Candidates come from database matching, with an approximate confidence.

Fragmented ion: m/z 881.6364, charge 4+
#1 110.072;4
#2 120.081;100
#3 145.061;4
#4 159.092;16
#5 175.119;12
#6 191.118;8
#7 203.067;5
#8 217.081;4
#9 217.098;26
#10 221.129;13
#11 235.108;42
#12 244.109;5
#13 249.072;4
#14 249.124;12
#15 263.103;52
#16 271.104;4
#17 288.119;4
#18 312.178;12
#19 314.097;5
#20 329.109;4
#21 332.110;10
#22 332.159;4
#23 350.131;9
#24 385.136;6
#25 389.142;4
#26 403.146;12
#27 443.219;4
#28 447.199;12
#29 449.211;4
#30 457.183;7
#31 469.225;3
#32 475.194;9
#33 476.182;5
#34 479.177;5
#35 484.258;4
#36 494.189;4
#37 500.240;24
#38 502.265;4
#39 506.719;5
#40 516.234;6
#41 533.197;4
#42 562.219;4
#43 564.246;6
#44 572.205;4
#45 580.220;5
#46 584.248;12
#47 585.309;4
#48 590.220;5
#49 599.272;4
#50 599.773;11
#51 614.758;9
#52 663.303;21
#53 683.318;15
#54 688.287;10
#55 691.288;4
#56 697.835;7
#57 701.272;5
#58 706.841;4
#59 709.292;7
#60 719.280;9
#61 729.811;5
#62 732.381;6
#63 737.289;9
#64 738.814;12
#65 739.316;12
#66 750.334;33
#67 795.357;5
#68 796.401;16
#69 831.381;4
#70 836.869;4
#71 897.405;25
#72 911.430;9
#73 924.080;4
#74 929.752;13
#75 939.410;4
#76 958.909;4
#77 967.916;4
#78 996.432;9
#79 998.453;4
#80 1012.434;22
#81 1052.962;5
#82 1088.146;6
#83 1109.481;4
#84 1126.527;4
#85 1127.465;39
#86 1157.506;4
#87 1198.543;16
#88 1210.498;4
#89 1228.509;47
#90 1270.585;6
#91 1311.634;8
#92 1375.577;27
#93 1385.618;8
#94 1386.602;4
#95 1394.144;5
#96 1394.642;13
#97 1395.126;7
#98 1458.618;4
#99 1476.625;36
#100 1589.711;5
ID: FDSGSGWPSFHDVIN(+0.98)SEAITFTDDFSYGMHR (high, 99%)
Mods: deamidation on N15
Backbone bonds with an ion: 19 of 30
Organism: Homo sapiens
Neutral mass: 3522.516 Da
Marked peaks:
  110.072 immonium H
  120.081 immonium F
  145.061 SG internal
  159.092 immonium W
  175.119 y(1)
  203.067 DS internal
  217.081 SE internal
  221.129 TF-28 internal
  235.108 a(2)
  244.109 GW internal
  249.124 TF internal
  263.103 b(2)
  288.119 SEA internal
  312.178 y(2)
  314.097 N(+0.98)SE-18 internal
  332.110 N(+0.98)SE internal
  332.159 y(5)^2
  350.131 b(3)
  389.142 b(4)-18
  403.146 N(+0.98)SEA internal
  443.219 y(3)
  449.211 y(7)^2
  476.182 b(5)-18
  479.177 FTDD internal
  494.189 b(5)
  500.240 y(4)
  506.719 y(8)^2
  533.197 b(6)-18
  584.248 PSFHD internal
  614.758 y(10)^2
  663.303 y(5)
  683.318 PSFHDV internal
  688.287 y(11)^2
  709.292 a(7)
  719.280 b(7)-18
  729.811 y(12)-18^2
  737.289 b(7)
  738.814 y(12)^2
  739.316 y(12)^2 isotope
  750.334 y(6)
  795.357 y(13)^2
  897.405 y(7)
  929.752 y(24)^3
  958.909 b(18)-18^2
  967.916 b(18)^2
  996.432 y(17)^2
  1012.434 y(8)
  1052.962 y(18)^2
  1127.465 y(9)
  1210.498 y(10)-18
  1228.509 y(10)
  1375.577 y(11)
  1385.618 y(24)-17^2
  1458.618 y(12)-18
  1476.625 y(12)
  1589.711 y(13)

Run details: The biological source of the sample is Homo sapiens. Enzymatic digestion was performed using trypsin. The experiment used HCD for fragmentation.